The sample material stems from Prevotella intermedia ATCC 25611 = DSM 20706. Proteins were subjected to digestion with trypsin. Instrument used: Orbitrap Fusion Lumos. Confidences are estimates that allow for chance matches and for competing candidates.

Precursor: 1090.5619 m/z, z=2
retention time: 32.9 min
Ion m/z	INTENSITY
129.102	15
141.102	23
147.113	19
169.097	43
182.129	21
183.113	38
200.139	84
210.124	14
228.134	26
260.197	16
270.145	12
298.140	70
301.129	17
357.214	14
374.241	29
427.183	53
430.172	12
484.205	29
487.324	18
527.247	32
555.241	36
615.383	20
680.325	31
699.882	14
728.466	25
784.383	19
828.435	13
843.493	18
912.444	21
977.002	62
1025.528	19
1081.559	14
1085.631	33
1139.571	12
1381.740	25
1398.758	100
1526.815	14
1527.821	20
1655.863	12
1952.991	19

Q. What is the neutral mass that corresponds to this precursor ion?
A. Subtract 1.00728 from the m/z and multiply the result by 2: 2179.109 Da.

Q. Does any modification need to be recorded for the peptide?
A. No, nothing to report.

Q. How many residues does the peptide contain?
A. The peptide has 20 residues.

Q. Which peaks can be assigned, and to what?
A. 147.11 (y(1)); 260.20 (y(2)); 374.24 (y(3)); 487.32 (y(4)); 615.38 (y(5)); 728.47 (y(6)); 843.49 (y(7)); 1085.63 (y(9)); 1398.76 (y(12)); 699.88 (y(12)^2); 1526.82 (y(14)); 1655.86 (y(15)); 828.44 (y(15)^2); 1952.99 (y(18)); 977.00 (y(18)^2); 228.13 (b(2)); 129.10 (y(1)-H2O); 357.21 (y(3)-NH3); 1381.74 (y(12)-NH3); 210.12 (b(2)-H2O); 200.14 (a(2)); 1081.56 (prec-H2O^2); 141.10 (int(PA-CO)); 169.10 (int(PA)); 270.15 (int(APT)); 298.14 (int(PAE)); 427.18 (int(PAEE)); 484.21 (int(PAEEG)); 555.24 (int(PAEEGA)); 1527.82 (y(14) 13C)

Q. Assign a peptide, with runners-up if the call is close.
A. QVPAEEGAPTDNKDIQLNLK
Posterior probability: 0.99
Competing matches: none in contention

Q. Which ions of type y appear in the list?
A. y1, y2, y3, y4, y5, y6, y7, y9, y12, y14, y15 and y18.

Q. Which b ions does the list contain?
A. b2.

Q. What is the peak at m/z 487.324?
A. Ion y(4) is the peak at m/z 487.324: the last 4 residues (LNLK), charge 1+.

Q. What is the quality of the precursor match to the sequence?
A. Calculated m/z 1090.5633 implies an error of -1.3 ppm.